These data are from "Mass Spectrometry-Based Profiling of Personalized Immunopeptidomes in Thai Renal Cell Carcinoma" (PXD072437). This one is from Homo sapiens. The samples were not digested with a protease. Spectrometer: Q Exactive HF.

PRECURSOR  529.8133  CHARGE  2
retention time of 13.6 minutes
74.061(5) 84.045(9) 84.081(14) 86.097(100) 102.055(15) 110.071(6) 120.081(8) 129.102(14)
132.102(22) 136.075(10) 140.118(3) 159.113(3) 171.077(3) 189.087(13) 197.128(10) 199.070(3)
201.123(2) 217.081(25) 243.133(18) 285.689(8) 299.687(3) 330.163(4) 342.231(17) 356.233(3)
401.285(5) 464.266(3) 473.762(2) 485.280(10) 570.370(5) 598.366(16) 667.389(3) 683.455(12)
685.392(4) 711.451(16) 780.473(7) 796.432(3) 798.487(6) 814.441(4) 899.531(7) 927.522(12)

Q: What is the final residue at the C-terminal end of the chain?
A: Residue: leucine or isoleucine (L/I).

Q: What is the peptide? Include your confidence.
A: KRAEIISEI
Match confidence: almost certain, 99%

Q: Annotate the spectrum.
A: 132.10 -> y1, 485.28 -> b4, 598.37 -> b5, 299.69 -> b5^2, 711.45 -> b6, 798.49 -> b7, 927.52 -> b8, 464.27 -> b8^2, 243.13 -> y2-H2O, 330.16 -> y3-H2O, 780.47 -> b7-H2O, 570.37 -> a5, 683.46 -> a6, 899.53 -> a8, 189.09 -> SE-CO internal, 199.07 -> SE-H2O internal, 201.12 -> IS internal, 217.08 -> SE internal, 84.05 -> imm. E-H2O, 84.08 -> imm. K-NH3, 86.10 -> imm. L/I, 102.06 -> imm. E

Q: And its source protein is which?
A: 2'-5'-oligoadenylate synthase 3 (OAS3, Q9Y6K5), residues 835 to 843.

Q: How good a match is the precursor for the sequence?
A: Theoretical m/z 529.8139; mass error -1.0 ppm.

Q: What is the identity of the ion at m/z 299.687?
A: The peak at m/z 299.687 belongs to b5^2, i.e. the first 5 residues (KRAEI), charge 2+.

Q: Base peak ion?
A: m/z 86.097 represents imm. L/I, namely the immonium ion of leucine or isoleucine.